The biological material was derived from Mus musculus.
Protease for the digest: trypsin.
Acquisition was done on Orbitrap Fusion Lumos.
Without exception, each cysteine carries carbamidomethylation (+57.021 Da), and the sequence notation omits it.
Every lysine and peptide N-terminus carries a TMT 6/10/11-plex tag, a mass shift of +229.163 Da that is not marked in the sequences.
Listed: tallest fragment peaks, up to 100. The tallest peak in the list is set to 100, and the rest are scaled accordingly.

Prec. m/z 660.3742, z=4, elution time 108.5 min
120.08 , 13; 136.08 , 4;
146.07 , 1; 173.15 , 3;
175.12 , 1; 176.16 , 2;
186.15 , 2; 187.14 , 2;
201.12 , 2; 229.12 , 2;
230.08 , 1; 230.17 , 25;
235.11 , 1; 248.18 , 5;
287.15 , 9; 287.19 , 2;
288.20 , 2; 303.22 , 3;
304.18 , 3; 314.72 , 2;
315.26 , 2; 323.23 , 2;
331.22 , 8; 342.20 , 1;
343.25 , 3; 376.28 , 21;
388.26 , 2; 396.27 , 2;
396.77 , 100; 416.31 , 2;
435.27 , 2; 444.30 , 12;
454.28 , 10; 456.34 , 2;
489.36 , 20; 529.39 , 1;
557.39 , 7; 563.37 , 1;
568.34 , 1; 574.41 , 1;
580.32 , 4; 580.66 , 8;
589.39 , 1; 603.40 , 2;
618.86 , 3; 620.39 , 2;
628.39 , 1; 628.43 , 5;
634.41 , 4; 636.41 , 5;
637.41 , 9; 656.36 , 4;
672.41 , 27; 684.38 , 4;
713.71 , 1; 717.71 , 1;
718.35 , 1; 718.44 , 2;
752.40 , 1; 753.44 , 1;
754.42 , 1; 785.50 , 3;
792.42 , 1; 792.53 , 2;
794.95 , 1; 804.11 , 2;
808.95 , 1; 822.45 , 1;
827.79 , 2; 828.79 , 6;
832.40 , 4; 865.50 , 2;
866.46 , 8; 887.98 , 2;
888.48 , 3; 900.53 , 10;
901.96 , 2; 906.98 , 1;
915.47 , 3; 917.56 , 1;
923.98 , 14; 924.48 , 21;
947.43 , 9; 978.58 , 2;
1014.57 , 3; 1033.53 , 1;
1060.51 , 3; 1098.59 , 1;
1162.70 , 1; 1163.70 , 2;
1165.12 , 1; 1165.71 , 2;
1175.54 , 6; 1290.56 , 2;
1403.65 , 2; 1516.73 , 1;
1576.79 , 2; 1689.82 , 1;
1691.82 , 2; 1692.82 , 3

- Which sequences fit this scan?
  - TLLDIDNTRMTLDDFRIK, secure

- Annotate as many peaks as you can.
  376.28 y(1) +K, 489.36 y(2) +I, 323.23 y(3)^2 +R, 792.53 y(4) +F, 396.77 y(4)^2, 454.28 y(5)^2 +D, 568.34 y(7)^2 +LD, 618.86 y(8)^2 +T, 684.38 y(9)^2 +M, 580.32 y(12)^3 +NTR, 656.36 y(14)^3 +ID, 331.22 b(1) +T, 444.30 b(2) +L, 557.39 b(3) +L, 672.41 b(4) +D, 785.50 b(5) +I, 900.53 b(6) +D, 1014.57 b(7) +N, 752.40 b(11)^2, 808.95 b(12)^2 +L, 866.46 b(13)^2 +D, 923.98 b(14)^2 +D, 628.43 y(3)-NH3, 314.72 y(3)-NH3^2, 388.26 y(4)-NH3^2, 1098.59 b(8)-NH3, 915.47 b(14)-NH3^2, 303.22 a(1), 416.31 a(2), 529.39 a(3), 201.12 int LD-CO, 229.12 int LD, 230.08 int DN, 304.18 int FR, 342.20 int LLD, 120.08 immonium F, 230.17 cleaved tag, 580.66 y(12)^3+i, 924.48 b(14)^2+i

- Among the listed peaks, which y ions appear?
  y1, y2, y3, y4, y5, y7, y8, y9, y12 and y14.

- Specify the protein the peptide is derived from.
  Keratin, type I cytoskeletal 9 (KRT9, P35527, Homo sapiens), residues 225 to 242.

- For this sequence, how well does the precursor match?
  Theoretical m/z 660.3714; mass error +4.2 ppm.

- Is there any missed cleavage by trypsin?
  missed=2; after R9 and R16.